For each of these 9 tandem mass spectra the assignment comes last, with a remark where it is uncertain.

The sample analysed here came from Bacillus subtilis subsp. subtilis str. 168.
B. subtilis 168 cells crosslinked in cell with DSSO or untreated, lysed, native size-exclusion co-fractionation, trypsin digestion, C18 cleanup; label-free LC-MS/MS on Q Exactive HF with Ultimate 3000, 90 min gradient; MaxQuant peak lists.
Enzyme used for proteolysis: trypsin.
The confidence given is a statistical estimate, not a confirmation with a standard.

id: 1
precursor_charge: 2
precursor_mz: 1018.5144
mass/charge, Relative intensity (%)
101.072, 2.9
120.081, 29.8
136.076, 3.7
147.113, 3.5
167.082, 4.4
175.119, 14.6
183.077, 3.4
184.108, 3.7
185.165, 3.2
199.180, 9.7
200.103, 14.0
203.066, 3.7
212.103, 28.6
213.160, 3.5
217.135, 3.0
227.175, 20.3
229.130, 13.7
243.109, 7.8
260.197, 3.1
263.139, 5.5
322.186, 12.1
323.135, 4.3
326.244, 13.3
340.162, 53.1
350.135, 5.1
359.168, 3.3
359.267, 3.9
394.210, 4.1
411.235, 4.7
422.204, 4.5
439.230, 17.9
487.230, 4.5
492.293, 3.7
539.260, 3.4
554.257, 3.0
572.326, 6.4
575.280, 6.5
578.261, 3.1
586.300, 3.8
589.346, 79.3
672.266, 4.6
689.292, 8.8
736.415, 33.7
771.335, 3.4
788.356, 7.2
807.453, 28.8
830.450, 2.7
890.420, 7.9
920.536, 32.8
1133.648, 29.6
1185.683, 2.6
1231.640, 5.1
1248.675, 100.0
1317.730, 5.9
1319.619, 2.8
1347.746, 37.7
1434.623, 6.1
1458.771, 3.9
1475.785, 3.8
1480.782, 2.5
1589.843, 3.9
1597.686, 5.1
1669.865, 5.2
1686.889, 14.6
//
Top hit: LIVLYDSNDISLDGDLDR
Posterior probability: 90%
Theoretical neutral mass: 2035.0110 Da | Precursor mass error: +1.6 ppm | Bond coverage: 8 of 17 | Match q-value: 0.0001 | Neutral mass: 2035.014 Da
Interpreted peaks:
  175.119 y1
  575.280 y5
  890.420 y8
  1319.619 y12
  1434.623 y13
  1597.686 y14
  227.175 b2
  326.244 b3
  199.180 a2
  136.076 immonium Y

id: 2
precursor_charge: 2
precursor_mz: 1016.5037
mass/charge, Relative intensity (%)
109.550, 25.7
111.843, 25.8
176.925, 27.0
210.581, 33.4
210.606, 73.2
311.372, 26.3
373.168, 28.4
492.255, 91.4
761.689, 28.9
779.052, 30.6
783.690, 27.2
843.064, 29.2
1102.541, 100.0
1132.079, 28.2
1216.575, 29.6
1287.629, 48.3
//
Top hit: VGDTITSAANPAEEALPGYR
Posterior probability: 90%
Theoretical neutral mass: 2030.9909 Da | Precursor mass error: +1.0 ppm | Bond coverage: 5 of 19 | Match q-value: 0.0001 | Neutral mass: 2030.993 Da
Interpreted peaks:
  492.255 y4
  1102.541 y10
  1216.575 y11
  1287.629 y12
  373.168 b4

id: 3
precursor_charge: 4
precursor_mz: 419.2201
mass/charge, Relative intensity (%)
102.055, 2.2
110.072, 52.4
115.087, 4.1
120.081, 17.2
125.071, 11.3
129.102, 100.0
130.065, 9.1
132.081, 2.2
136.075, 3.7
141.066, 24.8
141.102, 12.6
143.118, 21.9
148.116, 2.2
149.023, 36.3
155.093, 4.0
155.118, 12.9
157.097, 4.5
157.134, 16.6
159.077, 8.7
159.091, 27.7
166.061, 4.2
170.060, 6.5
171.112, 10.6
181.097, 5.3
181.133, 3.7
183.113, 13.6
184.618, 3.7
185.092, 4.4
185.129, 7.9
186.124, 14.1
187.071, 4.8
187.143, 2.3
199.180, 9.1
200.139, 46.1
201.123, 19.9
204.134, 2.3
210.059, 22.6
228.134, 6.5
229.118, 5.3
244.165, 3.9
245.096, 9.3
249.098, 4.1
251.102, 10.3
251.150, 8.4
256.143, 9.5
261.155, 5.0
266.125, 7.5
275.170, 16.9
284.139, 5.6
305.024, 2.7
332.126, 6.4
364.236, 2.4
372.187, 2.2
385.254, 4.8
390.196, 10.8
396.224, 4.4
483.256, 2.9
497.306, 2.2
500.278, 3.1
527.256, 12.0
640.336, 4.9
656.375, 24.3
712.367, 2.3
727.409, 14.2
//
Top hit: ADLIHQINELHENK
Posterior probability: 90%
Theoretical neutral mass: 1672.8533 Da | Precursor mass error: -1.2 ppm | Bond coverage: 6 of 13 | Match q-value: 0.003 | Neutral mass: 1672.851 Da
Interpreted peaks:
  261.155 y2
  390.196 y3
  527.256 y4
  640.336 y5
  187.071 b2
  396.224 b7++
  129.102 y1-H2O
  372.187 y3-H2O
  159.077 a2
  102.055 immonium E
  110.072 immonium H

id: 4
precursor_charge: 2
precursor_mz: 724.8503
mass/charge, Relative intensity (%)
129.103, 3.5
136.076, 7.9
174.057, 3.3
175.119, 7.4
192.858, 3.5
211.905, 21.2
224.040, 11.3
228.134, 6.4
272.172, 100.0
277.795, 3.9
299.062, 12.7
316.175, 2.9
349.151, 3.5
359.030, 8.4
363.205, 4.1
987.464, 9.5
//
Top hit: IGGYASFTQHDPR
Posterior probability: 90%
Theoretical neutral mass: 1447.6844 Da | Precursor mass error: +1.1 ppm | Bond coverage: 4 of 12 | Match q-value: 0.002 | Neutral mass: 1447.686 Da
Interpreted peaks:
  175.119 y1
  272.172 y2
  987.464 y8
  228.134 b3
  349.151 internal-GGYA
  136.076 immonium Y

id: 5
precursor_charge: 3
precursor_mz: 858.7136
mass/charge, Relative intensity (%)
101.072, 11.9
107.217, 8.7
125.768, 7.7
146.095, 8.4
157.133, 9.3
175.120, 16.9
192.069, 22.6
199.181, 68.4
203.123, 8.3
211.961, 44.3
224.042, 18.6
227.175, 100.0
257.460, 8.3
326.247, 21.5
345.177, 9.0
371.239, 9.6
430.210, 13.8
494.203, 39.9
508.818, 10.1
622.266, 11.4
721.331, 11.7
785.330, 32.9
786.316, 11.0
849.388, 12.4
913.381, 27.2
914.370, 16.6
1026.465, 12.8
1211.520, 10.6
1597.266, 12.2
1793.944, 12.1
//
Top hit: ILVMNEDGTM[Oxidation]NENALQYQGM[Oxidation]DR
Posterior probability: 60%
Other contenders: ILVM[Oxidation]NEDGTMNENALQYQGM[Oxidation]DR 30%
These differ only in where the modification sits.
Neutral mass: 2573.119 Da
Interpreted peaks, assuming the first:
  175.120 y1
  494.203 y4
  622.266 y5
  785.330 y6
  913.381 y7
  1026.465 y8
  227.175 b2
  326.247 b3
  721.331 y6-CH4SO
  849.388 y7-CH4SO
  199.181 a2
  101.072 immonium Q

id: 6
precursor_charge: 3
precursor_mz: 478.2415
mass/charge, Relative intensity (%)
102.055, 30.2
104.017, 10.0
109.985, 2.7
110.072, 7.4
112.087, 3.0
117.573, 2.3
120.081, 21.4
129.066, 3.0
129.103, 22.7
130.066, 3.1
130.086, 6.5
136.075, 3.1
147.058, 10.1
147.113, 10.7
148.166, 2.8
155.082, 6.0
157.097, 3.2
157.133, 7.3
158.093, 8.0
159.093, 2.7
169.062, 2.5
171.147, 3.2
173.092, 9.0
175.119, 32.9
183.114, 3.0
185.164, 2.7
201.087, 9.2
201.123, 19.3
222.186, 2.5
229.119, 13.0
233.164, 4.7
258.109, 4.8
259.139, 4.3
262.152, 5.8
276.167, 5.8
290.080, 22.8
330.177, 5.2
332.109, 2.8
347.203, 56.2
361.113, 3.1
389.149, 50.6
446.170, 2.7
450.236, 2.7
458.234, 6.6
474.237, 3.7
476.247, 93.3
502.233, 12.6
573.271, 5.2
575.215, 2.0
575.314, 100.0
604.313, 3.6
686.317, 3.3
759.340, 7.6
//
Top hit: C[+71.0371]DVIAEGVVEATR
Posterior probability: 90%
Neutral mass: 1431.703 Da
Interpreted peaks:
  175.119 y1
  276.167 y2
  347.203 y3
  476.247 y4
  575.314 y5
  290.080 b2
  389.149 b3
  502.233 b4
  573.271 b5
  759.340 b7
  158.093 y1-NH3
  259.139 y2-NH3
  330.177 y3-NH3
  458.234 y4-H2O
  147.058 a1
  474.237 a4
  129.103 internal-GV-CO
  155.082 internal-AT-H2O
  157.097 internal-GV
  173.092 internal-AT
  201.087 internal-AE
  201.123 internal-VE-CO
  229.119 internal-VE
  258.109 internal-AEG
  102.055 immonium E
  112.087 immonium R-NH3

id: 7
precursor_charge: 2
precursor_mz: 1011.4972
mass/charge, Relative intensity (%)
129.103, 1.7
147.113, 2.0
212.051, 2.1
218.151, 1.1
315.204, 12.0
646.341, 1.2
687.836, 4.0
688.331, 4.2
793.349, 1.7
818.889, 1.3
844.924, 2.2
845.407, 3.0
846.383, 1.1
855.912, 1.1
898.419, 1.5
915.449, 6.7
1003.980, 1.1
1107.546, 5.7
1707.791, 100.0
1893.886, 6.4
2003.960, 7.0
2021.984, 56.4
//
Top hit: FADRRPGDIATC[+71.0371]FADPAK
Posterior probability: 90%
Neutral mass: 2020.980 Da
Interpreted peaks:
  147.113 y1
  218.151 y2
  315.204 y3
  1107.546 y10
  844.924 y15++
  646.341 b5
  915.449 b8
  687.836 b12++
  1707.791 b15
  129.103 y1-H2O
  898.419 b8-NH3
  845.407 b15-H2O++
  2021.984 p
  688.331 b12++ 13C

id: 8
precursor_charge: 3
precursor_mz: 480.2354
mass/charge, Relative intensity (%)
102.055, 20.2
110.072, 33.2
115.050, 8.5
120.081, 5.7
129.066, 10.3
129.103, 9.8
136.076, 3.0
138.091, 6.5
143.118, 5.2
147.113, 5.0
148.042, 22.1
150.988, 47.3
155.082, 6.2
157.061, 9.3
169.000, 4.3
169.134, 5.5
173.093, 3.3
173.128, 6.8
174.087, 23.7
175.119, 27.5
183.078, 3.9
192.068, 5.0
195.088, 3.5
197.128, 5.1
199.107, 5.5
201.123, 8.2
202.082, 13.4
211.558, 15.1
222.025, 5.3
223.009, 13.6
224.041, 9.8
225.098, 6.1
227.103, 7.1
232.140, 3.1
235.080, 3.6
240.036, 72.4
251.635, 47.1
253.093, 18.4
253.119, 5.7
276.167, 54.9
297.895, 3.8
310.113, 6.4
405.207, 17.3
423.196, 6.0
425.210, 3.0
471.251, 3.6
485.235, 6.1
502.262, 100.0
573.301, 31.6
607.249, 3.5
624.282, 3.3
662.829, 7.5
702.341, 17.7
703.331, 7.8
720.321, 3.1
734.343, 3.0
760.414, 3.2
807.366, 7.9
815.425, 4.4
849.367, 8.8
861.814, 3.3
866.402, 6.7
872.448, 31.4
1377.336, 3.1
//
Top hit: NSIDHGIEAPETR
Posterior probability: 99%
Theoretical neutral mass: 1437.6848 Da | Precursor mass error: -0.3 ppm | Bond coverage: 10 of 12 | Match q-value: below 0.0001 | Neutral mass: 1437.684 Da
Interpreted peaks:
  175.119 y1
  276.167 y2
  405.207 y3
  502.262 y4
  251.635 y4++
  573.301 y5
  702.341 y6
  815.425 y7
  872.448 y8
  662.829 y12++
  202.082 b2
  866.402 b8
  485.235 y4-NH3
  607.249 b6-NH3
  849.367 b8-NH3
  174.087 a2
  173.128 internal-SI-CO
  195.088 internal-HG
  199.107 internal-PE-CO
  201.123 internal-SI
  225.098 internal-DH-CO
  227.103 internal-PE
  253.093 internal-DH
  310.113 internal-DHG
  423.196 internal-IDHG
  102.055 immonium E
  110.072 immonium H

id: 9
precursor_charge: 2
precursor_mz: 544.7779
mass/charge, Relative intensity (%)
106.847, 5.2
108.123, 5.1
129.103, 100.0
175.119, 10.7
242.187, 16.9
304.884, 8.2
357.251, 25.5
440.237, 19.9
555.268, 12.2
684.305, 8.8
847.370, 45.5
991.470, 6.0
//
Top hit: KLESHGDFR
Posterior probability: 90%
Theoretical neutral mass: 1087.5411 Da | Precursor mass error: +0.2 ppm | Bond coverage: 2 of 8 | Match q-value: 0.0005 | Neutral mass: 1087.541 Da
Interpreted peaks:
  175.119 y1
  847.370 y7
  242.187 b2